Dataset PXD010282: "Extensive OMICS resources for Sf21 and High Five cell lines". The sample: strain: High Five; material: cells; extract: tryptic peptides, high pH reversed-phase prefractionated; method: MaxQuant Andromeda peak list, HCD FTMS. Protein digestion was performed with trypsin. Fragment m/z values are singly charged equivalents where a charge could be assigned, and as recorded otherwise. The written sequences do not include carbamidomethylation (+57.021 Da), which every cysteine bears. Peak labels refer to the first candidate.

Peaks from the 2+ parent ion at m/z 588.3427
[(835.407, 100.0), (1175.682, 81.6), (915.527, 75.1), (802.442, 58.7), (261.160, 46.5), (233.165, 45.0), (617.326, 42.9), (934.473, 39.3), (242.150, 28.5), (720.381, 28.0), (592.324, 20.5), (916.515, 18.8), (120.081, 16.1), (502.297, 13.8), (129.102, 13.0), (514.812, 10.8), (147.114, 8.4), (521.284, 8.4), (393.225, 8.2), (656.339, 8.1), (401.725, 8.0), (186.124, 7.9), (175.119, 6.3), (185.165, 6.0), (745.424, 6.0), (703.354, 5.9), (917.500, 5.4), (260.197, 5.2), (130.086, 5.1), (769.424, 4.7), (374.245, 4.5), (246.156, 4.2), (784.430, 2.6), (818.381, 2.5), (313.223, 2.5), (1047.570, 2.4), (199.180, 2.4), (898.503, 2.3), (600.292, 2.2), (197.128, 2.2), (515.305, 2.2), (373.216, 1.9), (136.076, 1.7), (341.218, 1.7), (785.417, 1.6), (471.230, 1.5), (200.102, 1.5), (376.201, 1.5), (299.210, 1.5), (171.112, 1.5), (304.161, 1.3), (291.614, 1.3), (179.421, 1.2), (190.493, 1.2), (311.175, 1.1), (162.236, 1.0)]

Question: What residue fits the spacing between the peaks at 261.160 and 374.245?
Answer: The gap comes to 113.085. The residue that fits is leucine or isoleucine (L/I), residue mass 113.084.

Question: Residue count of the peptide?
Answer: Its length is 11 residues.

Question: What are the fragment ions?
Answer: 147.114 (y1); 260.197 (y2); 502.297 (y5); 617.326 (y6); 745.424 (y7); 373.216 (y7²⁺); 915.527 (y9); 514.812 (y10²⁺); 261.160 (b2); 374.245 (b3); 802.442 (b8); 401.725 (b8²⁺); 129.102 (y1-H2O); 130.086 (y1-NH3); 600.292 (y6-NH3); 898.503 (y9-NH3); 784.430 (b8-H2O); 785.417 (b8-NH3); 233.165 (a2); 1175.682 (precursor); 171.112 (int IG); 186.124 (int GK); 299.210 (int IGK); 120.081 (imm(F))

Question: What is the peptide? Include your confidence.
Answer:
  FLIGKN[Deamidated]GANIK, probability 98%

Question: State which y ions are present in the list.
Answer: y1, y2, y5, y6, y7, y9 and y10.

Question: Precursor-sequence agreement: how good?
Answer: The theoretical m/z is 588.3428, which gives an error of -0.1 ppm.

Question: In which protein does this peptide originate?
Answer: SFRICE_000483 (SFRICE_000483, A0A2H1VH60, Spodoptera frugiperda), residues 737 to 747 (not unique: other genes encoding it, 3).

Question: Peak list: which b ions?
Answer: b2, b3 and b8.